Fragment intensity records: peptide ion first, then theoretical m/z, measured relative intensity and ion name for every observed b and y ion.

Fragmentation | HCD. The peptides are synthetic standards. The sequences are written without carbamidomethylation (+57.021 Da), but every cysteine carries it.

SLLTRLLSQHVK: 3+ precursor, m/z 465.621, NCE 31
147.113 / 3.00 = y1
201.123 / 18.01 = b2
246.181 / 5.00 = y2
383.240 / 2.00 = y3
490.804 / 1.00 = y8 2+
541.327 / 22.00 = y9 2+
571.356 / 2.00 = b5
597.870 / 100.00 = y10 2+
654.411 / 4.00 = y11 2+
684.440 / 2.00 = b6

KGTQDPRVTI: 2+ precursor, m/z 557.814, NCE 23
492.267 / 3.00 = b9 2+
530.257 / 85.01 = b5
585.372 / 100.00 = y5
986.527 / 7.00 = y9

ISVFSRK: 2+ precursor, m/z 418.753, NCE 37
147.113 / 7.00 = y1
201.123 / 23.00 = b2
269.161 / 5.00 = y4 2+
303.214 / 3.00 = y2
318.695 / 4.00 = y5 2+
362.211 / 4.00 = y6 2+
390.246 / 21.00 = y3
534.292 / 2.00 = b5
537.314 / 77.00 = y4
636.383 / 52.00 = y5
723.415 / 100.00 = y6

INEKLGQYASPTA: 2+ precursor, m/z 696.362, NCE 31
191.103 / 14.00 = y2
228.134 / 9.00 = b2
288.155 / 100.00 = y3
357.177 / 12.00 = b3
375.187 / 21.00 = y4
473.753 / 2.00 = b8 2+
485.272 / 4.00 = b4
509.272 / 2.00 = b9 2+
552.788 / 1.00 = b10 2+
598.356 / 9.00 = b5
601.314 / 1.00 = b11 2+
609.288 / 2.00 = y6
655.377 / 3.00 = b6
783.436 / 7.00 = b7
946.499 / 5.00 = b8
1017.536 / 9.00 = b9
1035.547 / 3.00 = y10
1104.568 / 21.00 = b10
1164.589 / 4.00 = y11
1278.632 / 3.00 = y12